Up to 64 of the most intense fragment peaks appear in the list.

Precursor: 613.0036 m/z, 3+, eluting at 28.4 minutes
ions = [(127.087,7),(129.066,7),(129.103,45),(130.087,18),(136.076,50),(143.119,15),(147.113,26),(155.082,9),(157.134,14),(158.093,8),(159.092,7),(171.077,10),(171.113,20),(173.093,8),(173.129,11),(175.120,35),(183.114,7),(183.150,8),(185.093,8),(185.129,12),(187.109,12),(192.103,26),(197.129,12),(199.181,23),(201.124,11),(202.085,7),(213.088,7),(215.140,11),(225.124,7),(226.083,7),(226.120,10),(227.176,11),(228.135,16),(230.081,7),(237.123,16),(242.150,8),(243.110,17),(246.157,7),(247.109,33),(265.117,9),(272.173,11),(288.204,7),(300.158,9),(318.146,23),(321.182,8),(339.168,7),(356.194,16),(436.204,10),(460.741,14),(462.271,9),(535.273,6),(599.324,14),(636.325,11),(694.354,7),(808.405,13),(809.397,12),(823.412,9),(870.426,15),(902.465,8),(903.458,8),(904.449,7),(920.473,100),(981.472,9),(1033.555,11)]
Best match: YTAILNQIPSHHSSIR
Confidence: 99%
Lower-ranked matches: none
Modified residues: none
Theoretical neutral mass: 1835.9642 Da
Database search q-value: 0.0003
Marked peaks:
| m/z | ion |
|---|---|
| 175.120 | y1 |
| 288.204 | y2 |
| 462.271 | y4 |
| 599.324 | y5 |
| 823.412 | y7 |
| 920.473 | y8 |
| 460.741 | y8(2+) |
| 1033.555 | y9 |
| 265.117 | b2 |
| 158.093 | y1-17 |
| 902.465 | y8-18 |
| 903.458 | y8-17 |
| 247.109 | b2-18 |
| 318.146 | b3-18 |
| 237.123 | a2 |
| 356.194 | int(LNQ) |
| 136.076 | Imm-Y |

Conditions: The study covers Rattus norvegicus and Cavia porcellus. Conditions of this sample: run type: fraction series; material: cochlea (whole tissue); health: healthy; extract: SDS-PAGE in-gel trypsin digest; fraction: gel slice 2. Protein cleavage by trypsin. MS2 spectra: HCD, acquired on Q Exactive.